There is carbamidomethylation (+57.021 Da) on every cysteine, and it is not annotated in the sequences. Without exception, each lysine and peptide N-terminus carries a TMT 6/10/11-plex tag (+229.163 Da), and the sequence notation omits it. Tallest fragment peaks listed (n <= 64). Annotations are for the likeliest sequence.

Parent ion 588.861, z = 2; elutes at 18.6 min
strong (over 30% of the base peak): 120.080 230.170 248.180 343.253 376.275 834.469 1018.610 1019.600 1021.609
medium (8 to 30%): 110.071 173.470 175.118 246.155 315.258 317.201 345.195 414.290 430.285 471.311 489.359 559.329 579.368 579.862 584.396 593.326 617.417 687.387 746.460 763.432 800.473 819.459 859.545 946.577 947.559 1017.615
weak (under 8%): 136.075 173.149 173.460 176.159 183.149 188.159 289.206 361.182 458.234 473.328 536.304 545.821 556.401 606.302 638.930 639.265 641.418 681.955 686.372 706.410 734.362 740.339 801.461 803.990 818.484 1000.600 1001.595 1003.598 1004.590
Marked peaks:
  376.28 y1 +K
  536.30 y2 +C
  593.33 y3 +G
  706.41 y4 +I
  763.43 y5 +G
  834.47 y6 +A
  343.25 b1 +L
  414.29 b2 +A
  471.31 b3 +G
  584.40 b4 +I
  641.42 b5 +G
  345.20 y4-NH3++
  315.26 a1
  556.40 a4
  230.17 intact tag
Best candidate: LAGIGCK
Estimated confidence: 99%
Mods: only the fixed ones | Cleavages seen: 6 of 6 | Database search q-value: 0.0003 | From protein: THO complex subunit 2 (CTHT_0037990, G0S891)

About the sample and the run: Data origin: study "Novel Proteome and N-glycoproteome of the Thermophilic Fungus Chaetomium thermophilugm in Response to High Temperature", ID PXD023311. The sample was sourced from Thermochaetoides thermophila. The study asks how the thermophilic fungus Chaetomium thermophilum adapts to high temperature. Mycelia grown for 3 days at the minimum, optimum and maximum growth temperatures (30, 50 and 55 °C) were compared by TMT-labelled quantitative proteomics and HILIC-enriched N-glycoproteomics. Experimental condition: strain: CGMCC 3.17990; material: mycelium; medium: CCM medium; time: 3 days growth; temperature: 30, 50 and 55 °C mixed in one TMT set; fraction: 7. Digestion of the proteins employed trypsin. Acquired on Q Exactive Plus with HCD.